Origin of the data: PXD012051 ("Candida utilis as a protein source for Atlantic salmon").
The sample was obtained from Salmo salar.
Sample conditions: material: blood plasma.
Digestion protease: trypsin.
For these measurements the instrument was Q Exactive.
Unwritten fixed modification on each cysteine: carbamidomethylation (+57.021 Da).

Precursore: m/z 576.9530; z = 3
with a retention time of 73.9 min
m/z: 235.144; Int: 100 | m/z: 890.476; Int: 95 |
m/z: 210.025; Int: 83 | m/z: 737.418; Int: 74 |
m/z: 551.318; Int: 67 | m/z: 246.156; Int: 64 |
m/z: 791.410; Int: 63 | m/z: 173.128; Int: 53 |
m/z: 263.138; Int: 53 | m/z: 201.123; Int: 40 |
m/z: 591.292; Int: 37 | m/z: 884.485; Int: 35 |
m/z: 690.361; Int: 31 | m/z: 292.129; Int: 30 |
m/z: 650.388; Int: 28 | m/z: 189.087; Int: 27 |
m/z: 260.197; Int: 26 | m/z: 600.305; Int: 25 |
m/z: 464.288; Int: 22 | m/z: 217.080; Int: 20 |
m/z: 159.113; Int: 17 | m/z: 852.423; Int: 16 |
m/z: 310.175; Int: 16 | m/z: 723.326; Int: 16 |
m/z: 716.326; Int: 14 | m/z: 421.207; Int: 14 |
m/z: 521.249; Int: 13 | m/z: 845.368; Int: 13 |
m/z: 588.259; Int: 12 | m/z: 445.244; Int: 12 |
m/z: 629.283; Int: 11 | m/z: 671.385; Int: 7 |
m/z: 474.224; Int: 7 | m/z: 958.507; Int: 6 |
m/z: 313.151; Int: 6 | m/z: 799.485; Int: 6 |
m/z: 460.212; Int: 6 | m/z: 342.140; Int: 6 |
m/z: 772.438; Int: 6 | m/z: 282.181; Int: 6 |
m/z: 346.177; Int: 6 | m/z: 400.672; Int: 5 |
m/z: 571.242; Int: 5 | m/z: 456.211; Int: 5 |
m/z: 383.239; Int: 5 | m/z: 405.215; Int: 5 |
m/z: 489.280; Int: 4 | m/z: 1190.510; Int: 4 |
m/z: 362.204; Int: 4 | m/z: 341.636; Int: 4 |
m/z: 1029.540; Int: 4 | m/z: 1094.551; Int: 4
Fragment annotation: y2 +LK 260.197, y4 +GF 464.288, y5 +S 551.318, y6 +V 650.388, y7 +S 737.418, y8 +F 884.485, b2 +SE 217.080, b4 +KE 474.224, b5 +N 588.259, b6 +Q 716.326, b7 +E 845.368, b4-H2O 456.211, b5-NH3 571.242, a2 189.087, int. SGF 292.129, int. SGFL 405.215, int. FSVS 421.207
Peptide: SEKENQEFSVSGFLK (confidence 99%)
Monoisotopic mass: 1727.8366 Da
Intensity explained: 33%
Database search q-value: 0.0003
Protein's organism: Salmo salar
Observed mass: 1727.837 Da
Stretches of unproven order: S1-E2, K3-E4, G12-F13, L14-K15